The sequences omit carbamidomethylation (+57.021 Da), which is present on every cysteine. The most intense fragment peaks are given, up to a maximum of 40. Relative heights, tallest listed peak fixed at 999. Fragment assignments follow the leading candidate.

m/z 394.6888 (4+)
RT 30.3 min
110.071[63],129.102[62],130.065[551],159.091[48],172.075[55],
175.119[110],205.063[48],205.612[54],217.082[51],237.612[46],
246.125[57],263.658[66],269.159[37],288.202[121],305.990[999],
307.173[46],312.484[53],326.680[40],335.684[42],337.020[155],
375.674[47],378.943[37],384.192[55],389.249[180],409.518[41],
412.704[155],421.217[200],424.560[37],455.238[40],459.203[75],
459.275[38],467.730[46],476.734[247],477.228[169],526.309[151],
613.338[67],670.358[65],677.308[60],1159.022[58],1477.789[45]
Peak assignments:
175.119  y1 +R
288.202  y2 +I
389.249  y3 +T
526.309  y4 +H
263.658  y4++
613.338  y5 +S
307.173  y5++
670.358  y6 +G
335.684  y6++
421.217  y8++ +GN
326.680  y6-H2O++
384.192  y7-NH3++
412.704  y8-NH3++
476.734  y9-H2O++
477.228  y9-NH3++
269.159  b3-CH4SO
455.238  b4-CH4SO
205.063  int GM(ox)
217.082  int SE
110.071  imm H
159.091  imm W
Candidate: KGM(ox)WSEGNGSHTIR
Assignment confidence: very strong
Formula: C65H102N22O22S
Theoretical neutral mass: 1574.7260 Da
Intensity explained: 44%
Bonds covered: 7 of 13
Species: Homo sapiens
Stretches of unproven order: K1-E6, G7-N8

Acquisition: Taxon: Homo sapiens. The digestion used trypsin. Ion dissociation was performed by HCD.